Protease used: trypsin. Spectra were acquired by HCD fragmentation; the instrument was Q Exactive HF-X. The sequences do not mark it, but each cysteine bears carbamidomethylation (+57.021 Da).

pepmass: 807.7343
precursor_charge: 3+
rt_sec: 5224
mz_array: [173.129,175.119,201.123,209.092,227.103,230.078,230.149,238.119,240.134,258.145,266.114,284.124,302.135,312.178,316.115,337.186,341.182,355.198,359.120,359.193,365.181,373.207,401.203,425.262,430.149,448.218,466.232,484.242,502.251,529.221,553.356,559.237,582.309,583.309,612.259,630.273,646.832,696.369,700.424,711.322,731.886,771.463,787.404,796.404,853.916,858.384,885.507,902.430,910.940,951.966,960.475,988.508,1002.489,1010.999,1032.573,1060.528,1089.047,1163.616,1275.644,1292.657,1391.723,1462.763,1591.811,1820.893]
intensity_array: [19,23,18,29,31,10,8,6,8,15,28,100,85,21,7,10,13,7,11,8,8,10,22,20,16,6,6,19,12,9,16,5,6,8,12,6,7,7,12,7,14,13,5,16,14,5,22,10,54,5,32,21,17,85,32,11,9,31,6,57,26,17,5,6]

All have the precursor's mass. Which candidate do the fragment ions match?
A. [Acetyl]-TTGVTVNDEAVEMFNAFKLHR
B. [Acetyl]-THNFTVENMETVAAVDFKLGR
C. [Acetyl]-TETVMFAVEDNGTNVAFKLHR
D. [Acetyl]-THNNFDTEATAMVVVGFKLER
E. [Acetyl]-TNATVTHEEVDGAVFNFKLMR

A, i.e. [Acetyl]-TTGVTVNDEAVEMFNAFKLHR.

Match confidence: secure, 99%
Peak assignments:
mz,ion
173.13,VT-CO internal
175.12,y1
201.12,VT internal
227.10,b2-H2O
230.08,ND internal
240.13,TGV-H2O internal
258.15,TGV internal
284.12,b3-H2O
302.14,b3
312.18,y2
316.12,DEA internal
359.12,NDE internal
359.19,TGVT internal
373.21,a4
401.20,b4
425.26,y3
484.24,b5-H2O
502.25,b5
553.36,y4
582.31,y9(2+)
583.31,b6-H2O
646.83,y10(2+)
696.37,y11(2+)
700.42,y5
731.89,y12(2+)
771.46,y6
787.40,y13-H2O(2+)
796.40,y13(2+)
853.92,y14(2+)
885.51,y7
902.43,y15-NH3(2+)
910.94,y15(2+)
951.97,y16-NH3(2+)
960.48,y16(2+)
1002.49,y17-NH3(2+)
1011.00,y17(2+)
1032.57,y8
1060.53,y18(2+)
1089.05,y19(2+)
1163.62,y9
1292.66,y10
1391.72,y11
1462.76,y12
1591.81,y13